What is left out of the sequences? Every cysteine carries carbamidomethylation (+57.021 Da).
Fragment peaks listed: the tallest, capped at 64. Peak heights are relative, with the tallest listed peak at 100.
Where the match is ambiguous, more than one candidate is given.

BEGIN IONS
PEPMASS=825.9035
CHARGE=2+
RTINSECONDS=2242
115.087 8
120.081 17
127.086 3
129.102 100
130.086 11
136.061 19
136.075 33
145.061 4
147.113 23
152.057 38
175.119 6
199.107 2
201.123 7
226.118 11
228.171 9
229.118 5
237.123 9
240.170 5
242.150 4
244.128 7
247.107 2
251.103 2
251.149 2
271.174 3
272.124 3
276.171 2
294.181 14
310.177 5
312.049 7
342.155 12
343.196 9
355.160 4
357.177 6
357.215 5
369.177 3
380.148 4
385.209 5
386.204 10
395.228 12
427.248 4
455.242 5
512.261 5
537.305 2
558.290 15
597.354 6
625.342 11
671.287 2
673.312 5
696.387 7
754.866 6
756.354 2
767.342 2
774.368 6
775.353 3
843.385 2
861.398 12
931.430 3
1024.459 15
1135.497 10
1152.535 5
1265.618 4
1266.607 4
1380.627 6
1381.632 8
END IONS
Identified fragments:
mz,ion
147.113,y(1) +K
294.181,y(2) +F
395.228,y(3) +T
558.290,y(4) +Y
673.312,y(5) +D
774.368,y(6) +T
861.398,y(7) +S
1024.459,y(8) +Y
1152.535,y(9) +Q
1265.618,y(10) +L
1380.627,y(11) +D
754.866,y(12)^2+ +K
271.174,b(2) +[Carbamyl]-VK
386.204,b(3) +D
129.102,y(1)-H2O
130.086,y(1)-NH3
276.171,y(2)-H2O
756.354,y(6)-H2O
843.385,y(7)-H2O
1135.497,y(9)-NH3
369.177,b(3)-NH3
115.087,a(1)
357.177,internal DLQ
357.215,internal KDL
120.081,imm. F
136.075,imm. Y
1381.632,y(11) M+1
Call: [Carbamyl]-VKDLQYSTDYTFK 0.99
Mass error: -0.8 ppm; Protein: Receptor-type tyrosine-protein phosphatase C (PTPRC, P08575); Protein positions: 541-553; Neutral mass: 1649.792 Da; Residues the ladder does not order: none

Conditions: The sample analysed here came from Homo sapiens. Recorded for this sample: material: lung tissue; clinical group: lung squamous cell carcinoma tumor; method: label-free LC-MS/MS, Q Exactive, basic reversed-phase fractionation; fraction: bRPLC fraction 05. The digest was prepared with trypsin. Method used for fragmentation: HCD.